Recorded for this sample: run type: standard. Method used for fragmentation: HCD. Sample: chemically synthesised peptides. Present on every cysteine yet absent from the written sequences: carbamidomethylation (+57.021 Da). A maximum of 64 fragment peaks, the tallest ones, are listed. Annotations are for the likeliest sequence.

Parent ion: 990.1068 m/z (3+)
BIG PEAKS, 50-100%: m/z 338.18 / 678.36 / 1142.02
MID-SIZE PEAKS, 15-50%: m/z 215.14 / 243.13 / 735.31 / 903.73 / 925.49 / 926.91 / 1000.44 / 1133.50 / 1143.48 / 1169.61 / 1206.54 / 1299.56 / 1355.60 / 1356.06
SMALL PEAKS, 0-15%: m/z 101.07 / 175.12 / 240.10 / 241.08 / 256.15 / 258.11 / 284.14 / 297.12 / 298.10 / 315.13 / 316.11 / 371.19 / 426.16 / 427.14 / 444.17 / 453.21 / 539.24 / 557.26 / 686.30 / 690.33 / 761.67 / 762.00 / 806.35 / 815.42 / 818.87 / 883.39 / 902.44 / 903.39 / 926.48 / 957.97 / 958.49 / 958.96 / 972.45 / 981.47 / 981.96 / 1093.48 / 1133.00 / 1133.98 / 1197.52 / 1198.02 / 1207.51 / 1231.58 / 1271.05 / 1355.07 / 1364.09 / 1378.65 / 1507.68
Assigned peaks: 175.12 = y(1) +R, 338.18 = y(2) +Y, 453.21 = y(3) +D, 678.36 = y(5) +PK, 815.42 = y(6) +H, 902.44 = y(7) +S, 1231.58 = y(10) +SNQ, 1378.65 = y(11) +F, 1507.68 = y(12) +E, 818.87 = y(13)++ +E, 883.39 = y(14)++ +E, 926.91 = y(15)++ +S, 1000.44 = y(16)++ +F, 1093.48 = y(17)++ +W, 1142.02 = y(18)++ +P, 1206.54 = y(19)++ +E, 1271.05 = y(20)++ +E, 1299.56 = y(21)++ +G, 243.13 = b(2) +LE, 371.19 = b(3) +Q, 557.26 = b(5) +GE, 686.30 = b(6) +E, 1133.00 = y(18)-H2O++, 1133.50 = y(18)-NH3++, 1197.52 = y(19)-H2O++, 1198.02 = y(19)-NH3++, 1355.07 = y(22)-NH3++, 539.24 = b(5)-H2O, 215.14 = a(2), 240.10 = internal-EQ-H2O, 256.15 = internal-PW-CO, 258.11 = internal-EQ, 284.14 = internal-PW, 297.12 = internal-EQG-H2O, 298.10 = internal-GEE-H2O, 315.13 = internal-EQG, 316.11 = internal-GEE, 444.17 = internal-EQGE, 101.07 = imm Q
Putative peptide: LEQGEEPWFSEEEFSNQSHPKDYR
Confidence: 0.99
Alternatives: none
PTMs: none
Chemical formula: C131H182N34O46
Precursor mass error: +1.3 ppm
Measured neutral mass: 2967.299 Da
Order not shown by the fragments: L1-E2, S15-Q17, P20-K21